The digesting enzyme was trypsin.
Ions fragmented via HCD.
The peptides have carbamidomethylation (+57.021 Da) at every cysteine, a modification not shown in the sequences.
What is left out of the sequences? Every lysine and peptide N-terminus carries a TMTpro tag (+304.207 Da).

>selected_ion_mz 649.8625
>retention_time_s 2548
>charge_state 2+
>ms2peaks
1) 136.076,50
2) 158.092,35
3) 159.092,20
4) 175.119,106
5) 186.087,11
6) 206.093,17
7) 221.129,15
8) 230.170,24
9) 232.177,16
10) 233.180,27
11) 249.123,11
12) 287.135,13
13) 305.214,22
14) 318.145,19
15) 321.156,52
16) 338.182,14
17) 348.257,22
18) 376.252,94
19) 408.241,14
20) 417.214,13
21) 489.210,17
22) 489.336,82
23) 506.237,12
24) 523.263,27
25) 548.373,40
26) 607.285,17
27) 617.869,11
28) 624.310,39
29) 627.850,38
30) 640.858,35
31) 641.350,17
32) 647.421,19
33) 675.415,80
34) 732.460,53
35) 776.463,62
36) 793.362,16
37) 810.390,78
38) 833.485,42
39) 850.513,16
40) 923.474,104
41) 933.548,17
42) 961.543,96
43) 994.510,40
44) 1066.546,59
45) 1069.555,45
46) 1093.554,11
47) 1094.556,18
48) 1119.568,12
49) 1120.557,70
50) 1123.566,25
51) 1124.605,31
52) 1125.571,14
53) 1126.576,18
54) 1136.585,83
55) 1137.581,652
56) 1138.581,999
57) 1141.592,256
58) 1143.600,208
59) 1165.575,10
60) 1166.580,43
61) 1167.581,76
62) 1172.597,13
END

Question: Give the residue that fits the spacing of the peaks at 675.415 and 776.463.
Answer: A residue mass of 101.048, that of threonine (T), matches the observed gap of 101.048.

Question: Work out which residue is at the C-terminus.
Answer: Arginine [R].

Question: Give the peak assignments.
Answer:
- y1 +R, 175.12
- y2 +Y, 338.18
- y4 +GQ, 523.26
- y5 +T, 624.31
- y6 +W, 810.39
- y7 +L, 923.47
- b1 +A, 376.25
- b2 +L, 489.34
- b3 +W, 675.42
- b4 +T, 776.46
- b5 +G, 833.49
- b6 +Q, 961.54
- b7 +Y, 1124.61
- y1-NH3, 158.09
- y2-NH3, 321.16
- y4-NH3, 506.24
- y5-NH3, 607.29
- y6-NH3, 793.36
- a1, 348.26
- a3, 647.42
- a6, 933.55
- p-H2O++, 640.86
- p-NH3++, 641.35
- int TGQ, 287.14
- Imm-Y, 136.08
- Imm-W, 159.09
- tag ion, 305.21

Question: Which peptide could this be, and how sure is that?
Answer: ALWTGQYR (99%)